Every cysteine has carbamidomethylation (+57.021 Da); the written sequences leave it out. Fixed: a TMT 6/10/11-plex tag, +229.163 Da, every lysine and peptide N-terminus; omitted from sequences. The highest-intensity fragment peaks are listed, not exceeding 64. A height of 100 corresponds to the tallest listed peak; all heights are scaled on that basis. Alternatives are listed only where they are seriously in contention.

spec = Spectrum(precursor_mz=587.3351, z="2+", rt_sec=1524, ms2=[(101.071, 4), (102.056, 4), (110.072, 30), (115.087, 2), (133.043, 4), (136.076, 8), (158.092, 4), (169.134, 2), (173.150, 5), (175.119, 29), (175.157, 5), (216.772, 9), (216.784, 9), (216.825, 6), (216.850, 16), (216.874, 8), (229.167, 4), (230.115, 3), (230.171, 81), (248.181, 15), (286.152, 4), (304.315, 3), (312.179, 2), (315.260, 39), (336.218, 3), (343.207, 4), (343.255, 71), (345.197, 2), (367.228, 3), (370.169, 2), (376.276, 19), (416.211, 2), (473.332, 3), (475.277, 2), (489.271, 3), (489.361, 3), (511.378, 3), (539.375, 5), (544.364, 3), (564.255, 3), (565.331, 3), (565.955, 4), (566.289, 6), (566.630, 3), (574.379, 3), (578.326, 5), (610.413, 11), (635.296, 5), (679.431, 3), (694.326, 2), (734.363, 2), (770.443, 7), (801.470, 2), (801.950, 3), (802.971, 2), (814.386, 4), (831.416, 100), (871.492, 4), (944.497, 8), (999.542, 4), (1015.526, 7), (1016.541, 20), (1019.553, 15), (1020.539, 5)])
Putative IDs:
* LPVACTQR [0.99]
Chemical formula: C47[13C]4H89N14[15N]O14S
Calculated monoisotopic mass: 1172.6539 Da
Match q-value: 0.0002
Neutral mass: 1172.656 Da
Marked peaks: 831.416 is y7, 230.171 is cleaved tag, 343.255 is b1, 315.260 is a1, 175.119 is y1, 610.413 is b4, 770.443 is b5, 578.326 is parent-H2O 2+, 635.296 is y5, 539.375 is b3, 133.043 is immonium C(cam), 158.092 is y1-NH3, 286.152 is y2-NH3, 101.071 is immonium Q, 871.492 is b6, 814.386 is y7-NH3, 999.542 is b7, 230.115 is internal TQ, 511.378 is a3, 564.255 is y4, 416.211 is y7 2+, 734.363 is y6

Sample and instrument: Organism(s): Rattus norvegicus. Recorded for this sample: material: adenohypophysis; multiplexed conditions: negative control and GnRH (gonadorelin) treated. The peptides come from proteins digested with trypsin. The instrument was Q Exactive HF, and the fragmentation method was HCD.